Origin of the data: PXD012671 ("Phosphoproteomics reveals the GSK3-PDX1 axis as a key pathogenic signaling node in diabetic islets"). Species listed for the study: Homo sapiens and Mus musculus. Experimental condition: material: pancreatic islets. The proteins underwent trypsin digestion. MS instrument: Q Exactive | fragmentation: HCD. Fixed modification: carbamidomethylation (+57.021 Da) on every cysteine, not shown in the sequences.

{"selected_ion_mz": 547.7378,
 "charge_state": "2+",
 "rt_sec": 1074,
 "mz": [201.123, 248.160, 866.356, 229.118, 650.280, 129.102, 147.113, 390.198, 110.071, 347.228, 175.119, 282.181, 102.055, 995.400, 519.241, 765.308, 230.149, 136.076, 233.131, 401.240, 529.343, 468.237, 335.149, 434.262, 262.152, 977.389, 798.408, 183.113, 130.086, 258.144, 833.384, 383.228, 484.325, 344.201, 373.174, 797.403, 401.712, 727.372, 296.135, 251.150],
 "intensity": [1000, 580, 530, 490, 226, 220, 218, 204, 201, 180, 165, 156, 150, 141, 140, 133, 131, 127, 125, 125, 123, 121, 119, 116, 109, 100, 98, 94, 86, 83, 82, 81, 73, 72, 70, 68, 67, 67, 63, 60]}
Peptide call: VETDMENEK [high]
PTMs: none; Elemental formula: C43H71N11O20S; Error: +1.2 ppm; Matched intensity: 54%; Bonds covered: 7 of 8; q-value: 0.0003; Taxon: Homo sapiens; Residues whose order the peaks leave open: N7-E8
Interpreted peaks: {"102.055": "imm. E", "129.102": "y1-H2O", "130.086": "y1-NH3", "147.113": "y1", "201.123": "a2", "229.118": "b2", "258.144": "y2-H2O", "373.174": "y3-NH3", "390.198": "y3", "519.241": "y4", "650.280": "y5", "765.308": "y6", "866.356": "y7", "977.389": "y8-H2O", "995.400": "y8"}